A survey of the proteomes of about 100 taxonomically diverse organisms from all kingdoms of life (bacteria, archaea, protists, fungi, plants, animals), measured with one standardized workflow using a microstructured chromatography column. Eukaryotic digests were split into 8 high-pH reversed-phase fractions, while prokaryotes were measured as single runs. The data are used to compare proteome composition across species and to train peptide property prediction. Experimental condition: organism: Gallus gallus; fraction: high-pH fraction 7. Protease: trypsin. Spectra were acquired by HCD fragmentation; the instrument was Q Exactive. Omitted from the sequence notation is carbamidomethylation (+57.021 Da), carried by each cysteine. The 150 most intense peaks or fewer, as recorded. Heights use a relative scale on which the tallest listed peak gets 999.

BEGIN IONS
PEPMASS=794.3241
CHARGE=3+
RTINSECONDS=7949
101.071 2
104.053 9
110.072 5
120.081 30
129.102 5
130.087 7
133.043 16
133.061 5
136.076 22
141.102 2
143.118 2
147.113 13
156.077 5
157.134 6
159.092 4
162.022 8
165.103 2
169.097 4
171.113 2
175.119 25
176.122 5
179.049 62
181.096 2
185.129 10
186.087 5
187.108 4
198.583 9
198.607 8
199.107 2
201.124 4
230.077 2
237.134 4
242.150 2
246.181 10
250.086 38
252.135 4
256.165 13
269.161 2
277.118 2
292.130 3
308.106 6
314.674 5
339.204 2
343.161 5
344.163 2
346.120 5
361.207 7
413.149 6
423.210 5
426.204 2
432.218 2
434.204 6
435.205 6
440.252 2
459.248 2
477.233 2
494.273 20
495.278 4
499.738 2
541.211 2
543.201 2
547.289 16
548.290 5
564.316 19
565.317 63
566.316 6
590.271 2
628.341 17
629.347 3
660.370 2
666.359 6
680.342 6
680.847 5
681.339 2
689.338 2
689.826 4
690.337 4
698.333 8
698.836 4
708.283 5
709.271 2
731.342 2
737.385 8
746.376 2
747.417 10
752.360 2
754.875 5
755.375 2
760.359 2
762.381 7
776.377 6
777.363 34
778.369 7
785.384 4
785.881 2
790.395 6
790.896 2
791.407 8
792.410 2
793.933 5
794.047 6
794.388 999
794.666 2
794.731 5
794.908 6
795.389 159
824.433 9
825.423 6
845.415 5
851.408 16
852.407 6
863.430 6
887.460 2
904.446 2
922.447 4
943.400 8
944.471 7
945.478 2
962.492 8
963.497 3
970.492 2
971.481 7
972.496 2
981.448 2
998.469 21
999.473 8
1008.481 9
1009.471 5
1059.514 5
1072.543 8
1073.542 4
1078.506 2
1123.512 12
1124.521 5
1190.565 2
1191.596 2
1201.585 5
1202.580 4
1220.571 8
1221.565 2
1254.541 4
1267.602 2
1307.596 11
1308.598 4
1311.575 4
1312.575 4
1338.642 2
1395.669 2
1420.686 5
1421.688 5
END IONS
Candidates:
- ANCSQFCTTGMDGGM(ox)SIWDVK 0.99
Explained intensity: 9%
Measured neutral mass: 2379.950 Da
Stretches of unproven order: A1-N2, S4-F6, C7-T9, G13-M15
What each peak is:
- 147.113: y1
- 246.181: y2
- 361.207: y3
- 547.289: y4
- 660.370: y5
- 747.417: y6
- 1008.481: y9
- 1123.512: y10
- 1254.541: y11
- 1311.575: y12
- 186.087: b2
- 346.120: b3
- 708.283: b6
- 129.102: y1-18
- 130.087: y1-17
- 887.460: y8-64
- 1059.514: y10-64
- 543.201: b5-18
- 101.071: Q immonium
- 104.053: M immonium
- 120.081: F immonium
- 133.043: C(cam) immonium
- 159.092: W immonium
- 548.290: y4+i
- 1124.521: y10+i
- 1312.575: y12+i